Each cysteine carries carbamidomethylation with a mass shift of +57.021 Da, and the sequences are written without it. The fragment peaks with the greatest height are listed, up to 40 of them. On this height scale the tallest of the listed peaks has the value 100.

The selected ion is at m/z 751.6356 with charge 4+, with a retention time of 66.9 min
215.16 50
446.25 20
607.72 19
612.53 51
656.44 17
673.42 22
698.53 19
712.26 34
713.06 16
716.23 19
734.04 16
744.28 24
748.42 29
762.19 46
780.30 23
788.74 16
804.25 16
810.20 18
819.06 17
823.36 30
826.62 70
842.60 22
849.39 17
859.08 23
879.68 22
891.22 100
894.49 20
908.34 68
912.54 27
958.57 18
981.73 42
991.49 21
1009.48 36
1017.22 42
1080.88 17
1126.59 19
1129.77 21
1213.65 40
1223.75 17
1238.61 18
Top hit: KMVQWKPWEPLVEEPPADQWKWPV (prob. 0.90)
Mods: none | Theoretical neutral mass: 3002.5153 Da | Error: -0.7 ppm | Intensity explained: 46% | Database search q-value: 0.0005 | Precursor neutral mass: 3002.513 Da | Order not shown by the fragments: K1-W5, K6-E9, P10-L11, P16-A17, Q19-W20, K21-W22, P23-V24
Peaks accounted for:
215.16,y2
607.72,b9++
612.53,y10++
673.42,b5
698.53,y5-NH3
712.26,b11++
762.19,b12++
826.62,b13++
891.22,b14++
958.57,y7
1080.88,b18++
1126.59,y9
1213.65,b9
1223.75,y10
1238.61,b20++

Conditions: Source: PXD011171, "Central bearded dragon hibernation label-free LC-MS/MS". Species sampled: Pogona vitticeps. Digestion was done with trypsin. Measurements were performed with Orbitrap Fusion Lumos as the instrument. Expect fragment mass errors of up to 0.5 m/z.